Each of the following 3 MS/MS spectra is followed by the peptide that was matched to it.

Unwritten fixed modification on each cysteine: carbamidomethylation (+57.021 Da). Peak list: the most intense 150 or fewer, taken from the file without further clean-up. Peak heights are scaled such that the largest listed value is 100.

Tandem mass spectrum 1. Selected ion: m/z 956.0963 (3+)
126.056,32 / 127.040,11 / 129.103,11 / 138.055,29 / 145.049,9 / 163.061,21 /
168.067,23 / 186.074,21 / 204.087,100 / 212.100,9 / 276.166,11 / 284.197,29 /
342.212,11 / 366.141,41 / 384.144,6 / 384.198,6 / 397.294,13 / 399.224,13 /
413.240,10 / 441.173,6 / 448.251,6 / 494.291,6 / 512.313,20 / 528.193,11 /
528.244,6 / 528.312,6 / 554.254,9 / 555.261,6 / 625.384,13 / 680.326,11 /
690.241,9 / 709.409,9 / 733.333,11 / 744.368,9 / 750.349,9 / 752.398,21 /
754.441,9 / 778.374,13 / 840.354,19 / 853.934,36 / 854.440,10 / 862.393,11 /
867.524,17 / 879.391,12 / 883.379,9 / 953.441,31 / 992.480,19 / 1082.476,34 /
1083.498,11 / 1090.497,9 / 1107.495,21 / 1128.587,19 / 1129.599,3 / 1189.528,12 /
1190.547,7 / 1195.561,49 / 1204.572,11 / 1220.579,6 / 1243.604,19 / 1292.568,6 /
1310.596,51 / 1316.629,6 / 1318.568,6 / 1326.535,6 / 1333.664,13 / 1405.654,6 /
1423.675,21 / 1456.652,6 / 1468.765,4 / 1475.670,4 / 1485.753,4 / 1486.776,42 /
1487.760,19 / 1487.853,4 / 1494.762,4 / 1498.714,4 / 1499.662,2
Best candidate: VALIDLELCNSTR with an N-glycan of about 1362 Da, composition not settled (0.90)
Measured neutral mass: 2865.267 Da
Peak identities: y2 (276.166), y6 (750.349), y7 (879.391), y8 (992.480), y9 (1107.495), y9++ (554.254), y10 (1220.579), y11 (1333.664), b3 (284.197), b5 (512.313), b6 (625.384), b7 (754.441), b8 (867.524), y6-NH3 (733.333), y9-NH3 (1090.497), y11-NH3 (1316.629), b5-H2O (494.291), oxonium HexNAc fragment (138.055), oxonium HexNAc-2H2O (168.067), oxonium HexNAc-H2O (186.074), oxonium HexNAc (204.087), oxonium HexHexNAc (366.141), oxonium Hex2HexNAc (528.193), Y0++ (752.398), Y1++ (853.934), Y1++ iso1 (854.440)

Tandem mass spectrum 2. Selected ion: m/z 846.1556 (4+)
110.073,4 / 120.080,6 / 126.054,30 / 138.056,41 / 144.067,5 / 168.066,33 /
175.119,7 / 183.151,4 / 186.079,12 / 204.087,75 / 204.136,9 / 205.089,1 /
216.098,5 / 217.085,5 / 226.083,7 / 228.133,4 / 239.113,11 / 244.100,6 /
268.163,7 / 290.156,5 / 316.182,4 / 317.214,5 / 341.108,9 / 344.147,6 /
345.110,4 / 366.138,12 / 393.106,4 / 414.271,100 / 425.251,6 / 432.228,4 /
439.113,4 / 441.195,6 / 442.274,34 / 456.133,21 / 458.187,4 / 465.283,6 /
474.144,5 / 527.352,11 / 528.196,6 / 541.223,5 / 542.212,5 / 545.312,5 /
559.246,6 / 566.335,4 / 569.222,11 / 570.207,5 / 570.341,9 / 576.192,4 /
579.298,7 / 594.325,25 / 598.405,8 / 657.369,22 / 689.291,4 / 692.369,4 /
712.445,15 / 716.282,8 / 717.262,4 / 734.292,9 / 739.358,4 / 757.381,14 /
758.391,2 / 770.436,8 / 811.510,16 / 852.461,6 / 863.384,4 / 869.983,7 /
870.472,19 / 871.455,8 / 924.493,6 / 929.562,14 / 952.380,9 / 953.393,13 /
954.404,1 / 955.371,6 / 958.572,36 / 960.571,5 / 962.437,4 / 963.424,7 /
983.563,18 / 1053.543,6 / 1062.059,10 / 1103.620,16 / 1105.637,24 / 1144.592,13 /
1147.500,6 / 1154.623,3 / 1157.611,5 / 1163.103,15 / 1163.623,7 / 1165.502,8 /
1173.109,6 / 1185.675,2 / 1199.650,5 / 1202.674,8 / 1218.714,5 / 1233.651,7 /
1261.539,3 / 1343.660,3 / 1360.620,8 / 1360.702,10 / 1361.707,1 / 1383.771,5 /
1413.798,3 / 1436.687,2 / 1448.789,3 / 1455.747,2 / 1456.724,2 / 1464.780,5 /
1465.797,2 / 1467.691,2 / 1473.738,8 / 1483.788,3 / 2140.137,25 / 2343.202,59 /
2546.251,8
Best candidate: HTLLEYLLSEGNLSQPAVR plus an N-glycan near 1241 Da; its composition is open (0.90)
Measured neutral mass: 3380.593 Da
Peak identities: y1 (175.119), y4 (442.274), y5 (570.341), y6 (657.369), y11 (1157.611), y11++ (579.298), y13 (1383.771), b2 (239.113), b4 (465.283), b5 (594.325), b6 (757.381), b7 (870.472), b8 (983.563), b10 (1199.650), y4-NH3 (425.251), y9-NH3 (924.493), y10-NH3 (1053.543), b7-H2O (852.461), oxonium HexNAc fragment (138.056), oxonium HexNAc fragment (144.067), oxonium HexNAc-2H2O (168.066), oxonium HexNAc-H2O (186.079), oxonium HexNAc (204.087), oxonium HexHexNAc (366.138), oxonium Hex2HexNAc (528.196), Y0 (2140.137), Y1 (2343.202), Y2 (2546.251), internal SQ (216.098), internal NL (228.133), H immonium (110.073), oxonium HexNAc iso1 (205.089), b6 iso1 (758.391)

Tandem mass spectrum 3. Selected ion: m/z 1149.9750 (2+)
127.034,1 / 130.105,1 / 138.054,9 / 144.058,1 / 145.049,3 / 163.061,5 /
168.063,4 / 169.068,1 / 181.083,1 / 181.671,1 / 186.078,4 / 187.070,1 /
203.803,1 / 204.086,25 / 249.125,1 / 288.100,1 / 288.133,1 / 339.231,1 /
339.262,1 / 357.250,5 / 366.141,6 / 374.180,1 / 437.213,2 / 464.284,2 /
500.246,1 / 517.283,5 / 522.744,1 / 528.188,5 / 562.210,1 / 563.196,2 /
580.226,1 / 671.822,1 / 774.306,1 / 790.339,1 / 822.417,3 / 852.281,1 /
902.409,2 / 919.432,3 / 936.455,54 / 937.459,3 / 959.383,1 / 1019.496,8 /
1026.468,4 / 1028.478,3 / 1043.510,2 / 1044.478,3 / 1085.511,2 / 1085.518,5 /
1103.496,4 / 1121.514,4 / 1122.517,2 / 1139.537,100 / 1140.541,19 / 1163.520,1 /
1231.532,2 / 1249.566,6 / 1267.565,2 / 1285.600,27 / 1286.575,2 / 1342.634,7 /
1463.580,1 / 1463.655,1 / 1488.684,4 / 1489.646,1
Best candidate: N[+1362.4808]GTFCPLK (0.90)
Mods: an N-glycan of composition HexNAc2Hex5Fuc1 on N1
Monoisotopic mass: 2297.9343 Da
Share of listed intensity explained: 76%
Measured neutral mass: 2297.935 Da
Stretches of unproven order: G2-F4, P6-K8
Peak identities: y3 (357.250), y4 (517.283), y7 (822.417), b5 (580.226), y4-NH3 (500.246), b5-H2O (562.210), b5-NH3 (563.196), oxonium HexNAc fragment (138.054), oxonium HexNAc-2H2O (168.063), oxonium HexNAc-H2O (186.078), oxonium HexNAc (204.086), oxonium HexHexNAc (366.141), oxonium Hex2HexNAc (528.188), Y2++ (671.822), Y0 (936.455), Y1 (1139.537), Y1+Fuc (1285.600), Y2 (1342.634), Y2+Fuc (1488.684), internal TF (249.125), oxonium HexNAc-2H2O iso1 (169.068), Y0 iso1 (937.459), Y1 iso1 (1140.541)

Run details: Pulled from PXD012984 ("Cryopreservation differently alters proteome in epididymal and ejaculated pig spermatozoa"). The sample was sourced from Sus scrofa domesticus. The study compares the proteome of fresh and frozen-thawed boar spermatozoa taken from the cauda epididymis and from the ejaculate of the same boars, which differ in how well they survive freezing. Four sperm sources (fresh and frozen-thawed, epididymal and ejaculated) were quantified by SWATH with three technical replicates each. enzyme=trypsin. Data acquired on TripleTOF 5600.